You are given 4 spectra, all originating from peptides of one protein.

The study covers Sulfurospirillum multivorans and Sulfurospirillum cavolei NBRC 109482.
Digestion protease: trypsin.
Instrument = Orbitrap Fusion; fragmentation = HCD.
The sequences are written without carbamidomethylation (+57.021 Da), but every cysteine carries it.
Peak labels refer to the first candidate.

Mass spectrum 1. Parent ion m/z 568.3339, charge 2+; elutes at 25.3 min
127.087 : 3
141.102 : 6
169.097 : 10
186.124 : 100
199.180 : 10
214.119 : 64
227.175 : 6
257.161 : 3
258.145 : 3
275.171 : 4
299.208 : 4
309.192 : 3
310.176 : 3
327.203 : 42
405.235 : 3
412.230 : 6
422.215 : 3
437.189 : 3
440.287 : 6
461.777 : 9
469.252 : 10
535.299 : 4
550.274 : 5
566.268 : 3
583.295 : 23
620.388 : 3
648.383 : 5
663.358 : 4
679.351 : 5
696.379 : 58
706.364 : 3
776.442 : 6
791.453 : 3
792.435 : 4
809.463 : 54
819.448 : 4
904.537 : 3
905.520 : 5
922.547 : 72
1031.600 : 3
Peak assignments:
- 275.171: y2 +QK
- 412.230: y3 +H
- 469.252: y4 +G
- 583.295: y5 +N
- 696.379: y6 +I
- 809.463: y7 +I
- 405.235: y7++
- 922.547: y8 +L
- 461.777: y8++
- 214.119: b2 +NV
- 327.203: b3 +L
- 440.287: b4 +I
- 257.161: y2-H2O
- 258.145: y2-NH3
- 566.268: y5-NH3
- 679.351: y6-NH3
- 792.435: y7-NH3
- 905.520: y8-NH3
- 309.192: b3-H2O
- 310.176: b3-NH3
- 186.124: a2
- 299.208: a3
- 199.180: int(LI-CO)
- 227.175: int(LI)
- 422.215: int(INGH)
- 437.189: int(NGHQ)
Peptide: NVLIINGHQK (99%)

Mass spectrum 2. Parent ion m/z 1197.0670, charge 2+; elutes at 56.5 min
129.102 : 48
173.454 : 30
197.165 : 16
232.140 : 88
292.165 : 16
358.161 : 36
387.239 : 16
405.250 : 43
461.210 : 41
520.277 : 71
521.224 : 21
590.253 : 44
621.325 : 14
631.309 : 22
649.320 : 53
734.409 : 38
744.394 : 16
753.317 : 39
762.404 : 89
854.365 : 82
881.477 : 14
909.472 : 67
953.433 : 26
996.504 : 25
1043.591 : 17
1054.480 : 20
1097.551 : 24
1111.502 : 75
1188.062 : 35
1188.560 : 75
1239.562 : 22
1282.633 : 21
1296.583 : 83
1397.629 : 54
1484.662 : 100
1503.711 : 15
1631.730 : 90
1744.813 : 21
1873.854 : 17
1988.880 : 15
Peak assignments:
- 232.140: y2 +GR
- 461.210: y4 +ND
- 590.253: y5 +E
- 753.317: y6 +Y
- 854.365: y7 +T
- 953.433: y8 +V
- 1054.480: y9 +T
- 1111.502: y10 +G
- 1239.562: y11 +Q
- 1296.583: y12 +G
- 1397.629: y13 +T
- 1484.662: y14 +S
- 1631.730: y15 +F
- 1744.813: y16 +I
- 1873.854: y17 +E
- 1988.880: y18 +D
- 292.165: b2 +KY
- 405.250: b3 +I
- 520.277: b4 +D
- 649.320: b5 +E
- 762.404: b6 +I
- 909.472: b7 +F
- 996.504: b8 +S
- 1097.551: b9 +T
- 1282.633: b11 +GQ
- 387.239: b3-H2O
- 631.309: b5-H2O
- 744.394: b6-H2O
- 621.325: a5
- 734.409: a6
- 881.477: a7
- 1188.062: parent-H2O++
- 1188.560: parent-NH3++
- 358.161: int(IDE)
- 521.224: int(YIDE)
Peptide: KYIDEIFSTGQGTVTYENDGR (99%)

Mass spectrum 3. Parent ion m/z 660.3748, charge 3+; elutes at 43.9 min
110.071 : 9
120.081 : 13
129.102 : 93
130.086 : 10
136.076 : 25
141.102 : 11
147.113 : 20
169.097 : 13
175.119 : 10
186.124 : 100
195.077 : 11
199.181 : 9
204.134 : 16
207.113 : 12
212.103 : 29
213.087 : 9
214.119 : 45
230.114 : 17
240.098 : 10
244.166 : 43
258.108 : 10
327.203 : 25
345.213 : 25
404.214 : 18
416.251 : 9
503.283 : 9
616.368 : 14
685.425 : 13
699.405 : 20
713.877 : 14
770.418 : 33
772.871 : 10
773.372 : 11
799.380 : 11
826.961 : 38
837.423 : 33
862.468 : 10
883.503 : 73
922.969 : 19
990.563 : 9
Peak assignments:
- 147.113: y1 +K
- 204.134: y2 +G
- 404.214: y4 +AE
- 503.283: y5 +V
- 699.405: y7 +PV
- 862.468: y8 +Y
- 990.563: y9 +K
- 713.877: y13++
- 770.418: y14++ +I
- 826.961: y15++ +I
- 883.503: y16++ +L
- 214.119: b2 +NV
- 327.203: b3 +L
- 129.102: y1-H2O
- 130.086: y1-NH3
- 186.124: a2
- 240.098: int(AEG-H2O)
- 258.108: int(AEG)
- 110.071: Imm-H
- 136.076: Imm-Y
Peptide: NVLIINGHQKYPVVAEGK (99%)

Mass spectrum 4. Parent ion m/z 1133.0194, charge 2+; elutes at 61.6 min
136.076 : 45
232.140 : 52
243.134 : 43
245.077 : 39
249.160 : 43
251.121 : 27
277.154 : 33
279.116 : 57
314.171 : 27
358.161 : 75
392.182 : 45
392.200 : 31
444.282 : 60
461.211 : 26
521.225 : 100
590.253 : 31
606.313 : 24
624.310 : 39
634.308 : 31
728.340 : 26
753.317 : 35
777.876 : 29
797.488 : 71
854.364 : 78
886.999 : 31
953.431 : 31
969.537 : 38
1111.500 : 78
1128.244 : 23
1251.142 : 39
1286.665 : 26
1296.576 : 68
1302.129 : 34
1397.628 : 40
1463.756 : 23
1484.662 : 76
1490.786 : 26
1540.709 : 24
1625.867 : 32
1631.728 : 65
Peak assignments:
- 232.140: y2 +GR
- 461.211: y4 +ND
- 590.253: y5 +E
- 753.317: y6 +Y
- 854.364: y7 +T
- 953.431: y8 +V
- 1111.500: y10 +GT
- 1296.576: y12 +GQ
- 1397.628: y13 +T
- 1484.662: y14 +S
- 1631.728: y15 +F
- 277.154: b2 +YI
- 392.182: b3 +D
- 521.225: b4 +E
- 634.308: b5 +I
- 249.160: a2
- 606.313: a5
- 243.134: int(EI)
- 245.077: int(DE)
- 358.161: int(IDE)
- 136.076: Imm-Y
Peptide: YIDEIFSTGQGTVTYENDGR (99%)

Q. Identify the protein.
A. Modulator of drug activity B (SMUL_1411, A0AA86E2E4, Sulfurospirillum multivorans).

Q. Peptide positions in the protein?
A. NVLIINGHQK (3-12), NVLIINGHQKYPVVAEGK (3-20), KYIDEIFSTGQGTVTYENDGR (81-101), YIDEIFSTGQGTVTYENDGR (82-101).

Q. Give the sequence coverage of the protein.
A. 20%, that is 39 of 196 residues.